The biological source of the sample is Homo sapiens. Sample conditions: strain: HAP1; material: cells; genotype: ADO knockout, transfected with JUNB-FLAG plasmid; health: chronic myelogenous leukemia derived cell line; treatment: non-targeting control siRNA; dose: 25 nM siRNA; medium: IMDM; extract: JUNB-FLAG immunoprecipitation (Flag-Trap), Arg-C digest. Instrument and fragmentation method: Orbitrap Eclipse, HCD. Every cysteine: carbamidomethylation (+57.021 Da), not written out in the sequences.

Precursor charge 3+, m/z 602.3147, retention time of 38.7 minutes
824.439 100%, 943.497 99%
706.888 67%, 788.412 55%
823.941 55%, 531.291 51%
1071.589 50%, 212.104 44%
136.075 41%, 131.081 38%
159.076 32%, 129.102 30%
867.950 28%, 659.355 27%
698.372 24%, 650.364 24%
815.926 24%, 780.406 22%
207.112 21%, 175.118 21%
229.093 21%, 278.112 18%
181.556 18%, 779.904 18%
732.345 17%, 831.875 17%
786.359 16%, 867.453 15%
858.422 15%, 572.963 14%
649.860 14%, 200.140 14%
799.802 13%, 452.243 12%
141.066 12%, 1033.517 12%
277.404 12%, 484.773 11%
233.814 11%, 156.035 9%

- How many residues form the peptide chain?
  A total of 16 residues.

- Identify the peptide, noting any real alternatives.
  ASAYNNLKGNLQNLER (very high, 99%)

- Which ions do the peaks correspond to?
  131.081 (a2); 136.075 (immonium Y); 141.066 (b2-18); 159.076 (b2); 175.118 (y1); 212.104 (b3-18); 229.093 (NN internal); 278.112 (YN internal); 531.291 (y4); 649.860 (y11(2+)); 659.355 (y5); 698.372 (y12-17(2+)); 706.888 (y12(2+)); 779.904 (y13-17(2+)); 780.406 (y13-17(2+) isotope); 788.412 (y13(2+)); 815.926 (b15(2+)); 823.941 (y14(2+)); 824.439 (y14(2+) isotope); 867.453 (y15(2+)); 867.950 (y15(2+) isotope); 943.497 (y8); 1033.517 (b10); 1071.589 (y9)

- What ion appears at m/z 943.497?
  Ion: y8. m/z: 943.497. Corresponds to the last 8 residues (GNLQNLER), charge 1+.

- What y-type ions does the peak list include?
  y1, y4, y5, y8, y9, y11, y12, y13, y14 and y15.

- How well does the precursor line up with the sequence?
  Using the theoretical m/z of 602.3149, one obtains an error of -0.3 ppm.